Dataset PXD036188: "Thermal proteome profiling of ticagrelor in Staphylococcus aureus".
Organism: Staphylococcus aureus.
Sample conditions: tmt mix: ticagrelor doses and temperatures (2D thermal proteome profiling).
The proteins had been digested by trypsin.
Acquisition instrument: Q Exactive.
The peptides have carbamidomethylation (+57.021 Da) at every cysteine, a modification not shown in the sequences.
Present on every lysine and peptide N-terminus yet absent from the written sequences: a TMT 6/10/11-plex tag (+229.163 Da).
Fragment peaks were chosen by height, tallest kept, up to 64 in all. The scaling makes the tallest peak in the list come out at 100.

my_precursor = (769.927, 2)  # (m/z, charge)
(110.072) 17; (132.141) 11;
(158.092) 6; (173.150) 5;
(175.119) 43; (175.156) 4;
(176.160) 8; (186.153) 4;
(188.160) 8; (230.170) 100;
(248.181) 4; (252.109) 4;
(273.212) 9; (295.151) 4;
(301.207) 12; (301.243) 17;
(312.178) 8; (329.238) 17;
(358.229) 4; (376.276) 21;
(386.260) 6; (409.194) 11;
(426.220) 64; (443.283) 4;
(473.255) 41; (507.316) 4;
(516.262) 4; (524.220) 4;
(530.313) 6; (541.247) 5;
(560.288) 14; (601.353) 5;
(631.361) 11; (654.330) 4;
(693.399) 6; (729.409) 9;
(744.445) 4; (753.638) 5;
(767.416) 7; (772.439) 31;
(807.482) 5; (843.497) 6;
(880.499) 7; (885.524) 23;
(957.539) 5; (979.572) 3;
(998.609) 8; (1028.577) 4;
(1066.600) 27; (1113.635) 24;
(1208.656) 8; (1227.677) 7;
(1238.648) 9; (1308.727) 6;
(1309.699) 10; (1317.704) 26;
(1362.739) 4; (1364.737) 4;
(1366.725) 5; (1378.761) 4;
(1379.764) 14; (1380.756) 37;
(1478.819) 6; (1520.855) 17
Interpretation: AGDSVILIDNHR, 0.99
Chemical formula: C63[13C]4H112N19[15N]O21 | Calculated monoisotopic mass: 1537.8415 Da | Cleavages seen: 11 of 11 | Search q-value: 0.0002 | From protein: Alanine racemase 1 (alr1, P63479) | Position in protein: 325-336 | Taxon: Staphylococcus aureus | Order taken from the database: none
Peaks accounted for: immonium H = 110.072, y1-17 = 158.092, y1 = 175.119, tag ion = 230.170, internal NH = 252.109, a1 = 273.212, y2-17 = 295.151, b1 = 301.207, y2 = 312.178, b2 = 358.229, y3-17 = 409.194, y3 = 426.220, b3 = 473.255, y4-17 = 524.220, y4 = 541.247, b4 = 560.288, y5 = 654.330, a6 = 744.445, y6 = 767.416, b6 = 772.439, y7 = 880.499, b7 = 885.524, y8 = 979.572, b8 = 998.609, y9 = 1066.600, b9 = 1113.635, b10 = 1227.677, y11 = 1238.648, b11 = 1364.737